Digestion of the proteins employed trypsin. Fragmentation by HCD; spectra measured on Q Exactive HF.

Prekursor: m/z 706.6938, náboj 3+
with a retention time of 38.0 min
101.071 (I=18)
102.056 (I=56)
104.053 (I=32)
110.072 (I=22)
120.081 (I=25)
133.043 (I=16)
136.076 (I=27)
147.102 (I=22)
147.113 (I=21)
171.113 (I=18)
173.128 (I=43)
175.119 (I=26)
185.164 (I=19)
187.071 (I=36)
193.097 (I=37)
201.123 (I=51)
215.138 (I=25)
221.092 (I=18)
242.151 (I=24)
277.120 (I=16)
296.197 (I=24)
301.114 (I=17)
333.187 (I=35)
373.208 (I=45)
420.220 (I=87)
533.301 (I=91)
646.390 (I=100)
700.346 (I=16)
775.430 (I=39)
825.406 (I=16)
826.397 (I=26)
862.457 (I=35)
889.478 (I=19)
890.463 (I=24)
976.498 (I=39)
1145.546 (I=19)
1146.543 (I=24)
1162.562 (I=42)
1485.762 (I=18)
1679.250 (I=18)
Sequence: VTLQGNTEIGENSEILSGTR
Match confidence: secure
Lower-ranked matches: n/a
Mods: none
Elemental formula: C87H148N26O35
Mass error: -0.2 ppm
Residues the ladder does not order: V1-T2, L3-I9, G10-E11, G18-T19
Annotated peaks: 175.119 = y1, 333.187 = y3, 420.220 = y4, 533.301 = y5, 646.390 = y6, 775.430 = y7, 862.457 = y8, 976.498 = y9, 1162.562 = y11, 201.123 = b2, 1145.546 = y11-NH3, 296.197 = b3-H2O, 825.406 = b8-H2O, 826.397 = b8-NH3, 173.128 = a2, 171.113 = int. IG, 187.071 = int. GE, 215.138 = int. TL, 242.151 = int. LQ, 301.114 = int. GEN, 101.071 = imm. Q, 102.056 = imm. E, 1146.543 = y11-NH3 M+1